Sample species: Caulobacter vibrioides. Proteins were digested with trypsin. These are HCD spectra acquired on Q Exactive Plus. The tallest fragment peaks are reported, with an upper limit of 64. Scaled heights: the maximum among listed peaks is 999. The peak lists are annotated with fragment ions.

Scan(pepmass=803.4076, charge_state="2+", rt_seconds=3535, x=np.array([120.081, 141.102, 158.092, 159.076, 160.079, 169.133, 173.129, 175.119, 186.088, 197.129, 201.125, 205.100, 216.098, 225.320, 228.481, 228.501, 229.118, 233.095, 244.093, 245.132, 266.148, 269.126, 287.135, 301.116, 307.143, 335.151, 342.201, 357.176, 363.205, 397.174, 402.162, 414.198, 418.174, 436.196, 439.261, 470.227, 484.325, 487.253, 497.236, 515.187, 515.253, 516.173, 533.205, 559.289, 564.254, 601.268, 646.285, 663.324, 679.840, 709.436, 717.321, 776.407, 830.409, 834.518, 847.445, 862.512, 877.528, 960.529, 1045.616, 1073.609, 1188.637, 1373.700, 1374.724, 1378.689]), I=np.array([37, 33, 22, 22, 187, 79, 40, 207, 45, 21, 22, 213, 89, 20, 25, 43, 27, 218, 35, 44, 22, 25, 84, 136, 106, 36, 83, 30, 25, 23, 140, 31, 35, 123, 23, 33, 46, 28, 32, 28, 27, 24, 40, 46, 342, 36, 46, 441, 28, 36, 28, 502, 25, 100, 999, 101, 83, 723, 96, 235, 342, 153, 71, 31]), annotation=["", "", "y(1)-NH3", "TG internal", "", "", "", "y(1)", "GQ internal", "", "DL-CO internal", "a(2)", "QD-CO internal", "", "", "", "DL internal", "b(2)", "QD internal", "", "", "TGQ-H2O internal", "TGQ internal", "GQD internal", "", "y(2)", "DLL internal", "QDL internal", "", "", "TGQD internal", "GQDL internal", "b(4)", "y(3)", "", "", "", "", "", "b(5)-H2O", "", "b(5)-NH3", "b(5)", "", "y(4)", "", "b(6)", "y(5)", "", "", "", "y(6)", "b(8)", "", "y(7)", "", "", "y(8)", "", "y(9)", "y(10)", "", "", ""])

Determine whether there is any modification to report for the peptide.
Yes (carbamidomethylation on C13).

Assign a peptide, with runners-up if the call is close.
MTGQDLLALVQTC[Carbamidomethyl]R
Confidence in the match: very high

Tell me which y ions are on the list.
y1, y2, y3, y4, y5, y6, y7, y8, y9 and y10.

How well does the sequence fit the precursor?
Against the calculated m/z of 803.4080, the error is -0.5 ppm.